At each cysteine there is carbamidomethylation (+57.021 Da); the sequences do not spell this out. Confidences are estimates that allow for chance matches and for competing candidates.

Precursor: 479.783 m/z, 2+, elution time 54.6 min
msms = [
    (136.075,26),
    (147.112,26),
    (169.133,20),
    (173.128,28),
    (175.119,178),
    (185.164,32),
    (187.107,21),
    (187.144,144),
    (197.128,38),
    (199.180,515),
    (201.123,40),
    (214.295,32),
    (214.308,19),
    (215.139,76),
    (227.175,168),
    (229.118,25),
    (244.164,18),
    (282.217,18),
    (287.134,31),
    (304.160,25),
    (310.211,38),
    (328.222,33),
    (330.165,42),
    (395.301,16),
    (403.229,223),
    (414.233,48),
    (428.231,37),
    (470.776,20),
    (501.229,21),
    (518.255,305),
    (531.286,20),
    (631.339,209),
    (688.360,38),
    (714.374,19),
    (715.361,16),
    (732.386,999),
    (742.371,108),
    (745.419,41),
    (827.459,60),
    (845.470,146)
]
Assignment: LLTIDVER [firm, 99%]
Modifications: none | Chemical formula: C42H75N11O14 | Calculated mass: 957.5495 Da | Share of listed intensity explained: 87% | Bonds covered: 7 of 7 | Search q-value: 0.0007 | Precursor neutral mass: 957.551 Da | Residues whose order the peaks leave open: none
Peak annotations: 732.39 -> y6; 199.18 -> a2; 518.26 -> y4; 403.23 -> y3; 631.34 -> y5; 175.12 -> y1; 227.18 -> b2; 845.47 -> y7; 187.14 -> internal LT-CO; 215.14 -> internal LT; 827.46 -> y7-H2O; 414.23 -> y7-H2O(2+); 330.17 -> internal TID; 201.12 -> internal ID-CO; 310.21 -> b3-H2O; 197.13 -> internal LT-H2O; 328.22 -> b3; 287.13 -> y2-NH3; 229.12 -> internal ID; 304.16 -> y2; 501.23 -> y4-NH3; 470.78 -> precursor-H2O(2+); 714.37 -> y6-H2O; 715.36 -> y6-NH3

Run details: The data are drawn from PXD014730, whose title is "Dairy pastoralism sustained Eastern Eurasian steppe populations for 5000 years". Sample details: organism: Homo sapiens (ancient); material: dental calculus; extract: demineralized, SP3 protein extraction. The digesting enzyme was trypsin. Acquisition instrument: Q Exactive.